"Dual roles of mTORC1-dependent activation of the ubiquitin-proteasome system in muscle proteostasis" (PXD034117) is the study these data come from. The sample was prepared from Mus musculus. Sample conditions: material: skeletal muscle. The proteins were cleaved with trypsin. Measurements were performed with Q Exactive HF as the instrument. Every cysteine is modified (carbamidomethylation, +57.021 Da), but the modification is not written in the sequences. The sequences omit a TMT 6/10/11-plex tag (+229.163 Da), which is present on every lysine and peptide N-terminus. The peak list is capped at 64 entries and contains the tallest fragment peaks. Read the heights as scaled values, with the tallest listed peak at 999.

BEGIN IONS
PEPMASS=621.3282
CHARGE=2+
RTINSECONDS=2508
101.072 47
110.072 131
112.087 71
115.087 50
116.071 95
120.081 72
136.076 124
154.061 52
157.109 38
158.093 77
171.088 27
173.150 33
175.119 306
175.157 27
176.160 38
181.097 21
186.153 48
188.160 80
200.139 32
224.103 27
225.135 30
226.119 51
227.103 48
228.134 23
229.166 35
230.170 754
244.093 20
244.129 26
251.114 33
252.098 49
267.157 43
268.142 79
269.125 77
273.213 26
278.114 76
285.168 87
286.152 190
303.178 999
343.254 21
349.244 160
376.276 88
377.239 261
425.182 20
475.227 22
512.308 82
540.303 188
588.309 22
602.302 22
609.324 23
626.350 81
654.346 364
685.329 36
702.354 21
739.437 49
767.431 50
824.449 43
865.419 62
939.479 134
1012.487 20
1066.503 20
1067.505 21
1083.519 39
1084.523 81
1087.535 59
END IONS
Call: FYNIGDQR
Estimated confidence: confident
PTMs: only the fixed ones
Elemental formula: C53[13C]4H85N14[15N]O16
Monoisotopic mass: 1240.6403 Da
Error: +1.2 ppm
Matched intensity: 74%
Cleavages seen: 7 of 7
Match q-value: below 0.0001
Assigned peaks: 303.178 = y2, 230.170 = cleaved tag, 654.346 = b3, 175.119 = y1, 377.239 = b1, 286.152 = y2-NH3, 540.303 = b2, 349.244 = a1, 939.479 = b6, 136.076 = Imm-Y, 285.168 = y2-H2O, 512.308 = a2, 626.350 = a3, 158.093 = y1-NH3, 278.114 = int(YN), 120.081 = Imm-F, 112.087 = Imm-R-NH3, 865.419 = y7, 767.431 = b4, 739.437 = a4, 101.072 = Imm-Q, 824.449 = b5, 157.109 = y1-H2O, 685.329 = y6-NH3, 200.139 = int(NI-CO), 228.134 = int(NI), 588.309 = y5, 475.227 = y4, 702.354 = y6, 244.093 = int(DQ)